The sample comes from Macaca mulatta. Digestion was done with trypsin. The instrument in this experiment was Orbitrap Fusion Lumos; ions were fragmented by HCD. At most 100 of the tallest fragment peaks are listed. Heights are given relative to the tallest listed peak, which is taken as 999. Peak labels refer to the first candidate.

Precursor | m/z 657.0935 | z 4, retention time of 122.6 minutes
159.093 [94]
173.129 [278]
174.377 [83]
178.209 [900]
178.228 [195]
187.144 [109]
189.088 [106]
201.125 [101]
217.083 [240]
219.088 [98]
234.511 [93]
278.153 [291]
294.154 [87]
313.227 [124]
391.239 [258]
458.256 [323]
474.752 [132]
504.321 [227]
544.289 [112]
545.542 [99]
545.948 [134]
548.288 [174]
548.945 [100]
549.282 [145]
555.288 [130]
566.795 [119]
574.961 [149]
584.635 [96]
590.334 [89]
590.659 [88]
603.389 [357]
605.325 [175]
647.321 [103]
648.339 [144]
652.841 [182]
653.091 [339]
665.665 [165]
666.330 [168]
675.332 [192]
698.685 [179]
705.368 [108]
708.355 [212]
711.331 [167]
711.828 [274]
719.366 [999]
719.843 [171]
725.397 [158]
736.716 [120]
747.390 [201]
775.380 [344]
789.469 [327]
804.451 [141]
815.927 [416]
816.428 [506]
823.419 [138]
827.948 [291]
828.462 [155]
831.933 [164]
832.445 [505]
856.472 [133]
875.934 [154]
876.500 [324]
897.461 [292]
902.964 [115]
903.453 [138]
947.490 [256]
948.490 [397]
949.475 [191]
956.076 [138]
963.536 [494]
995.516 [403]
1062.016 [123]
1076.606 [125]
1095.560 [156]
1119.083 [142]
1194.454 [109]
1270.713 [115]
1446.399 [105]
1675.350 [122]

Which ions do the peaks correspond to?
278.153 is y2 +MK, 391.239 is y3 +L, 504.321 is y4 +L, 603.389 is y5 +V, 789.469 is y6 +W, 876.500 is y7 +S, 963.536 is y8 +S, 1076.606 is y9 +L, 747.390 is y12^2 +C[Carbamidomethyl]EK, 815.927 is y13^2 +H, 544.289 is y13^3, 897.461 is y14^2 +Y, 458.256 is b4, 605.325 is b5 +F, 719.366 is b6 +N, 832.445 is b7 +I, 995.516 is b8 +Y, 566.795 is b9^2 +H, 711.331 is b11^2 +C[Carbamidomethyl]E, 775.380 is b12^2 +K, 294.154 is b5-H2O^2, 823.419 is b13-NH3^2, 804.451 is a7, 652.841 is parent-NH3^4, 173.129 is internal LS-CO, 201.125 is internal LS, 159.093 is immonium W, 653.091 is parent-NH3^4 isotope, 711.828 is b11^2 isotope, 816.428 is y13^2 isotope

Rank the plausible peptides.
* RLGMFNIYHC[Carbamidomethyl]EKLSSWVLLMK (99%)

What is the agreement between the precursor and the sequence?
Taking 657.0930 as the calculated m/z, the error equals +0.7 ppm.

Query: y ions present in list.
y2, y3, y4, y5, y6, y7, y8, y9, y12, y13 and y14.